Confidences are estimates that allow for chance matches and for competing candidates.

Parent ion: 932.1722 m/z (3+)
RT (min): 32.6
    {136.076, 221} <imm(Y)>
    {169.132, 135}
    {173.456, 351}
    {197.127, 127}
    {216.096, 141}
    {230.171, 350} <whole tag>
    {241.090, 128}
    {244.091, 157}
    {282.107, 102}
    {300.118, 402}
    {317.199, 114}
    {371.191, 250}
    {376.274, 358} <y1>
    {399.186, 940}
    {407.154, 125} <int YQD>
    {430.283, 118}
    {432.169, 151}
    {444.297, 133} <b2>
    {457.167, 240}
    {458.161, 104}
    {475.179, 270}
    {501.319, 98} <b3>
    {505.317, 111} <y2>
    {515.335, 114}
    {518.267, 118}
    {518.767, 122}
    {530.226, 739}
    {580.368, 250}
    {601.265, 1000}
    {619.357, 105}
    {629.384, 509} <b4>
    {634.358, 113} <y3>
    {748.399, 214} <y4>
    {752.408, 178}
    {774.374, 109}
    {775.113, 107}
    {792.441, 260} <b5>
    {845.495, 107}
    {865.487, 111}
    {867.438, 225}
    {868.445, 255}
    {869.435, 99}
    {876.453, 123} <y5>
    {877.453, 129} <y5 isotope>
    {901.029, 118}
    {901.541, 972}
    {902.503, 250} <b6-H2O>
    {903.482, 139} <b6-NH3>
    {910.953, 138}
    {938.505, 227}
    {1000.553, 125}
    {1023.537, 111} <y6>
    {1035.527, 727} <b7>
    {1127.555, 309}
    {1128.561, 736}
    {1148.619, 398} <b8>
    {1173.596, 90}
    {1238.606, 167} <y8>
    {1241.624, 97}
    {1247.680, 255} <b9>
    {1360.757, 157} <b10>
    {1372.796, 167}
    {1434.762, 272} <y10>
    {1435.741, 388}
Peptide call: [+229.1629]-TIGQYQDLVIPVTNFQNEEK[+229.1629] (99%)
Formula: C120[13C]8H202N28[15N]2O39; Theoretical neutral mass: 2793.4955 Da; Explained intensity: 33%; Stretches of unproven order: T1-I2, Q6-D7, P11-V12, T13-N14

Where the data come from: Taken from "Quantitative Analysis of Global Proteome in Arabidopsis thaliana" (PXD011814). The material is from Arabidopsis thaliana. Enzymatic digestion was performed using trypsin. Acquisition details: instrument Q Exactive, fragmentation HCD.